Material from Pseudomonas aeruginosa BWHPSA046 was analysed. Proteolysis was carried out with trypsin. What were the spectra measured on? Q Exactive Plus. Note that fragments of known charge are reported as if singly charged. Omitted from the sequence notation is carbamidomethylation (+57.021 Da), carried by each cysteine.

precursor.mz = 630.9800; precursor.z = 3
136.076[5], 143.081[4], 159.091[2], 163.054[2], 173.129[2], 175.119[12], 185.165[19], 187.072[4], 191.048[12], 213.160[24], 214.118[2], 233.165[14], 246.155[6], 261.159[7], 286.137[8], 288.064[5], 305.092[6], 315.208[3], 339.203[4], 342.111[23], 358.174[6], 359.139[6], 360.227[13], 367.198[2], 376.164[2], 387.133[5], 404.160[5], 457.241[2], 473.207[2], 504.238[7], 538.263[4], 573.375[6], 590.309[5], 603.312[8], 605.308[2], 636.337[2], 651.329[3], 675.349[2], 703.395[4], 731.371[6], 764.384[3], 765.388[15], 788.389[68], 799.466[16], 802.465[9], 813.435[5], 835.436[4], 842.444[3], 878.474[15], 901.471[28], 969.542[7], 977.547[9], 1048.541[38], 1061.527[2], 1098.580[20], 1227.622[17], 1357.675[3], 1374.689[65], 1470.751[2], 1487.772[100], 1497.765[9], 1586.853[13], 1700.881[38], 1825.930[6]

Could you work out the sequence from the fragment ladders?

The precursor, m/z 630.9800 with charge state 3+, has neutral mass 1889.918 Da.

y series, read from the C-terminus, beginning at water plus a proton (19.018):
y1 175.119: +156.101 = R
y 813.435: +638.316 = a gap that this step does not resolve
y 969.542: +156.107 = R
y 1098.580: +129.038 = E
y 1227.622: +129.042 = E
y 1374.689: +147.067 = F
y 1487.772: +113.083 = L/I
y 1586.853: +99.081 = V
y 1700.881: +114.028 = N
Gap from the last y ion to MH+: 190.04 = M(+15.99) with the terminal +43.01

b series, N-terminal end first, starting from the mass of a proton (1.007):
b1 191.048: +190.041 = M(+15.99) with the terminal +43.01
b2 305.092: +114.044 = N
b3 404.160: +99.068 = V

These steps get as far as [Carbamyl]-M[Oxidation]NVLFEER{638.316}R, leaving the gaps open. L stands for leucine or isoleucine, which have the same mass.

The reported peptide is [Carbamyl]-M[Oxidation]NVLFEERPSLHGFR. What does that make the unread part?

- PSLHGF: calculated 638.318, observed 638.316
Whole peptide: calculated 1889.921 Da, measured 1889.918.

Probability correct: 85%
Assignments:
175.119	y(1)+
813.435	y(7)+
969.542	y(8)+
1098.580	y(9)+
1227.622	y(10)+
1374.689	y(11)+
1487.772	y(12)+
1586.853	y(13)+
1700.881	y(14)+
191.048	b(1)+
305.092	b(2)+
404.160	b(3)+
605.308	y(10)-H2O++
1470.751	y(12)-NH3+
288.064	b(2)-NH3+
387.133	b(3)-NH3+
163.054	a(1)+
376.164	a(3)+
185.165	internal VL-CO
213.160	internal VL
214.118	internal NV
233.165	internal LF-CO
261.159	internal LF
360.227	internal VLF